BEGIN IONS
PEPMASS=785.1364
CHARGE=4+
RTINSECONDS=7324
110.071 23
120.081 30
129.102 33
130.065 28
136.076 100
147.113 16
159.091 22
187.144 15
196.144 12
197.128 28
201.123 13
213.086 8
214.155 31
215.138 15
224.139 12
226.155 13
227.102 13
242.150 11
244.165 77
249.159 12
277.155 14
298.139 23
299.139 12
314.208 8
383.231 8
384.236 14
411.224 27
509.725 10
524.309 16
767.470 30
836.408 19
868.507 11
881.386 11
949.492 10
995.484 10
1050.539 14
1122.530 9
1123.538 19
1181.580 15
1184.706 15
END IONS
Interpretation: QLYYAMEHLGTSFKDPDSWTPEALIPK - 60%; else none of these - 40%
Interpreted peaks: 147.113 = y1 +K; 244.165 = y2 +P; 767.470 = y7; 384.236 = y7^2+; 868.507 = y8 +T; 242.150 = b2 +QL; 129.102 = y1-H2O; 226.155 = y2-H2O; 224.139 = b2-H2O; 881.386 = b7-H2O; 509.725 = b8-H2O^2+; 214.155 = a2; 213.086 = internal-DP; 227.102 = internal-PE; 298.139 = internal-PEA; 411.224 = internal-PEAL; 524.309 = internal-PEALI; 110.071 = imm H; 120.081 = imm F; 136.076 = imm Y; 159.091 = imm W
Further peaks fit a co-eluting peptide: LYIMTLGC[+57.0215]LAPYR (2+), giving 277.155 = b2; 836.408 = y7; 949.492 = y8; 1050.539 = y9; 1181.580 = y10

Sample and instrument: Sample source (organism): Mus musculus. The peptides result from digestion with trypsin. Fragmentation was carried out by HCD, with Orbitrap Exploris 480 as the instrument.